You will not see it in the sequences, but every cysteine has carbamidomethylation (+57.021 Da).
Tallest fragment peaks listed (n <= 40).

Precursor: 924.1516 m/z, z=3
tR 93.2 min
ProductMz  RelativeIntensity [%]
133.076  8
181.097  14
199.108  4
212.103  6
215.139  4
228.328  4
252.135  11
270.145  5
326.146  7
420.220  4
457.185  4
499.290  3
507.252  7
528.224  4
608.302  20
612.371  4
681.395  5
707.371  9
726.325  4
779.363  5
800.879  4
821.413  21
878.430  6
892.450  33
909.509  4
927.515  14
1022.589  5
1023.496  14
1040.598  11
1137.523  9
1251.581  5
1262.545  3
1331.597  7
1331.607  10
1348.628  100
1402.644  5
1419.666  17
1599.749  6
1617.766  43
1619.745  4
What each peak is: 420.220 [y4]; 507.252 [y5]; 608.302 [y6]; 707.371 [y7]; 821.413 [y8]; 892.450 [y9]; 1023.496 [y10]; 1137.523 [y11]; 1251.581 [y12]; 1348.628 [y13]; 1419.666 [y14]; 1617.766 [y16]; 215.139 [b2]; 499.290 [b5]; 612.371 [b6]; 927.515 [b9]; 1040.598 [b10]; 1331.597 [y13-NH3]; 1402.644 [y14-NH3]; 1599.749 [y16-H2O]; 800.879 [y16-NH3++]; 681.395 [b7-H2O]; 909.509 [b9-H2O]; 1022.589 [b10-H2O]; 181.097 [PT-H2O internal]; 199.108 [PT internal]; 212.103 [PN internal]; 252.135 [PTA-H2O internal]; 270.145 [PTA internal]; 326.146 [PNN internal]; 457.185 [PNNM internal]; 528.224 [PNNMA internal]
Top candidate: ITLNGISIDLLPTAPNNMANVTSGTSR
Reliability: very high, 99%
Precursor mass error: -0.0 ppm
From protein: Transferrin-binding protein 2 (tbpB_2, A0AAX2J797)
Location: 89-115
Organism: Kingella kingae
Residues whose order the peaks leave open: I1-T2, L3-G5, S7-D9, P12-T13, G24-R27

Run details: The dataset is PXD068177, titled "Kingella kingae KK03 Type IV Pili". The origin of the sample is Kingella kingae PYKK081. Conditions of this sample: strain: KK03; genotype: wild type; material: purified type IV pili; medium: chocolate agar. The protease used was trypsin. The peptides were measured on Orbitrap Exploris 480.